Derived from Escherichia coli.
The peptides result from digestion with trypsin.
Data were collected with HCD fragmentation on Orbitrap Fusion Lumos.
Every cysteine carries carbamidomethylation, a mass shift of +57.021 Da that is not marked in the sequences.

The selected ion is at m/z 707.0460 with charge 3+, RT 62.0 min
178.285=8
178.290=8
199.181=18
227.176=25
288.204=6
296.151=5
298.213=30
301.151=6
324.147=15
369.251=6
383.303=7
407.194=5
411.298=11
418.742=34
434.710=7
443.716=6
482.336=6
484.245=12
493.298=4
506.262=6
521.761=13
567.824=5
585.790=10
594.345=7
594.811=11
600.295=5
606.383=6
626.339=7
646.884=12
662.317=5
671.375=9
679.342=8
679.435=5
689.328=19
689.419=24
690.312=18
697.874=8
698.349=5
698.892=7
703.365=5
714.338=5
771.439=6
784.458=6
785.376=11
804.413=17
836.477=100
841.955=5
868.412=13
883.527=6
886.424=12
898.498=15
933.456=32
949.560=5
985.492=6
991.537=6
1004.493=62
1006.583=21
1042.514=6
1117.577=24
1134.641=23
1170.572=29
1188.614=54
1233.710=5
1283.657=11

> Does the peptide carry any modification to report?
None to report.

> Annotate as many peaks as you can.
626.339	y5
836.477	y7 +PI
418.742	y7^2
949.560	y8 +L
1006.583	y9 +G
1134.641	y11 +GA
567.824	y11^2
1233.710	y12 +V
841.955	y16^2
898.498	y17^2 +L
991.537	y18^2 +W
324.147	b2 +HW
600.295	b4 +LY
714.338	b5 +N
785.376	b6 +A
886.424	b7 +T
443.716	b7^2
985.492	b8 +V
1042.514	b9 +G
521.761	b9^2
1170.572	b11 +AG
585.790	b11^2
1283.657	b12 +L
868.412	b7-H2O
434.710	b7-H2O^2
484.245	b8-H2O^2
296.151	a2

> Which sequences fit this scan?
{"HWLYNATVGAGLPINHTVR": 0.99}

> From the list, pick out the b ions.
b2, b4, b5, b6, b7, b8, b9, b11 and b12.

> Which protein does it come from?
Bifunctional aspartokinase/homoserine dehydrogenase 2 (metL, P00562), residues 596 to 614.

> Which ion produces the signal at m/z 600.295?
The signal at m/z 600.295 corresponds to b4, namely the first 4 residues (HWLY), charge 1+.

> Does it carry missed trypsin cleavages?
No missed cleavages.